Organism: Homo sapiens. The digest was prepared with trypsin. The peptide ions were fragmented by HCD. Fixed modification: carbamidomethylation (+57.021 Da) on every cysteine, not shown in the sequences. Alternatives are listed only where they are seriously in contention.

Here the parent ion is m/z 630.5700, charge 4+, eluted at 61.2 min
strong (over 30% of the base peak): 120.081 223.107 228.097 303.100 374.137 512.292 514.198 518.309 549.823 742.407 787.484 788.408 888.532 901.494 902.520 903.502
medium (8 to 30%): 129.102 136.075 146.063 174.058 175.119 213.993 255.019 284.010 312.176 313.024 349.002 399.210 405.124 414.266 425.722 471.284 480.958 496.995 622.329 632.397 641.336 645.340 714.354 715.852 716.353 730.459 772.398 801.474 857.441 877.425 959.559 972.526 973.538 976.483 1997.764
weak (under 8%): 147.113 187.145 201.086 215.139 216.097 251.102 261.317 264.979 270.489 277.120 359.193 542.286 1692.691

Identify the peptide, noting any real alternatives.
SYVNHLYVIDSQQALFELSHR - 0.99

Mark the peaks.
y1 175.119, y2 312.176, y3 399.210, y4 512.292, y5 641.336, y6 788.408, y7 901.494, y8 972.526, y12(2+) 715.852, y13(2+) 772.398, b2 251.102, b6 714.354, b7 877.425, b8 976.483, y9-17(2+) 542.286, b15-18(2+) 857.441, a2 223.107, immonium F 120.081, immonium Y 136.075, y12(2+) 13C 716.353, y8 13C 973.538